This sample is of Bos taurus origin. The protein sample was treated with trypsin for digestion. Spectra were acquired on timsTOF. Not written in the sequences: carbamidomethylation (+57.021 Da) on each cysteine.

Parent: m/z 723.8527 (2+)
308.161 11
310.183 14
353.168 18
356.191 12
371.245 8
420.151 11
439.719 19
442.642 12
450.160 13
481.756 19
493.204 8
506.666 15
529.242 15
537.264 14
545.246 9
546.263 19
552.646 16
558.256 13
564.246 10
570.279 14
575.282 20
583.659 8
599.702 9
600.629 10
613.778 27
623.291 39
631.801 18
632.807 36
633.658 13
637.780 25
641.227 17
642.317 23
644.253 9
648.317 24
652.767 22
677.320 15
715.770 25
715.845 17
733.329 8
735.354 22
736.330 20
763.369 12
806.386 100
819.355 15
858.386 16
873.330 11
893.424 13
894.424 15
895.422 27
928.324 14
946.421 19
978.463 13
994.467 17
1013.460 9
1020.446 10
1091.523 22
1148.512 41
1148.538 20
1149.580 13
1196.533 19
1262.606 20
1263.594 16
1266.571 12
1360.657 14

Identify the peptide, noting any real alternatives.
AINGPTSASGDEISK
Probability: 99%
Also possible: none in contention

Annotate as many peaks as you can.
y6 at 648.317, y7 at 735.354, y8 at 806.386, y9 at 893.424, y10 at 994.467, y11 at 1091.523, y11^2+ at 546.263, y12 at 1148.538, y13 at 1262.606, y13^2+ at 631.801, b4 at 356.191, y13-NH3^2+ at 623.291, b6-NH3 at 537.264, b13-NH3 at 1196.533

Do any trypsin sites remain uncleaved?
No missed sites.

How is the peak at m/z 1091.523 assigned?
The ion at m/z 1091.523 is y11, corresponding to the last 11 residues (PTSASGDEISK), charge 1+.

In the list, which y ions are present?
y6, y7, y8, y9, y10, y11, y12 and y13.